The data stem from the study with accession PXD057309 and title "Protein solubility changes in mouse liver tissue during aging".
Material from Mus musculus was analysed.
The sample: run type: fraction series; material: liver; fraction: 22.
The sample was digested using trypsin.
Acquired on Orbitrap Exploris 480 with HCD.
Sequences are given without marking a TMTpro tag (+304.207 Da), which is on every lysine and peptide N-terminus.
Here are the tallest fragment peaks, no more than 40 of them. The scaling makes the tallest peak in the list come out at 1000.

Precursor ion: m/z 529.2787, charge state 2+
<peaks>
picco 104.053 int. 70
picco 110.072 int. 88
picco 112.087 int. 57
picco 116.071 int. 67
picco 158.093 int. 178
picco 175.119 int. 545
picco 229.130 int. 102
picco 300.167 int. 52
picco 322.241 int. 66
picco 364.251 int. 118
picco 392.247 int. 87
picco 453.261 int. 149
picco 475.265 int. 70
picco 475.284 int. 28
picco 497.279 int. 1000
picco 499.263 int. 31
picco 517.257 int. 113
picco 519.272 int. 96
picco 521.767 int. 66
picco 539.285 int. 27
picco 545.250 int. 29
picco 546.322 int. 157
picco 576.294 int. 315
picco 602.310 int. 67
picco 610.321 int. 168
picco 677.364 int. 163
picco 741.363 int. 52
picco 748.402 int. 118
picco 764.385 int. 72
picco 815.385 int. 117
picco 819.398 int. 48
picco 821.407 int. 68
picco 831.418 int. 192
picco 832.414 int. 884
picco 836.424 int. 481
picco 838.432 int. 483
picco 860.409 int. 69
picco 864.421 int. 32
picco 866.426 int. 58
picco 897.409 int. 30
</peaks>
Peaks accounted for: 175.119: y1 +R; 519.272: y5; 392.247: b1 +S; 539.285: b2 +M[+15.9949]; 610.321: b3 +A; 741.363: b4 +M; 158.093: y1-NH3; 229.130: y2-NH3; 300.167: y3-NH3; 602.310: y6-CH4SO; 475.284: b2-CH4SO; 546.322: b3-CH4SO; 677.364: b4-CH4SO; 748.402: b5-CH4SO; 364.251: a1; 497.279: precursor-CH4SO++; 104.053: imm(M); 112.087: imm(R-NH3)
Peptide: SM[+15.9949]AMAAR - 0.99
Elemental formula: C36[13C]7H77N11[15N]2O13S2
Precursor error: +4.5 ppm
Cleavages seen: 5 of 6
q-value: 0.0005
Organism: Mus musculus
Neutral mass: 1056.543 Da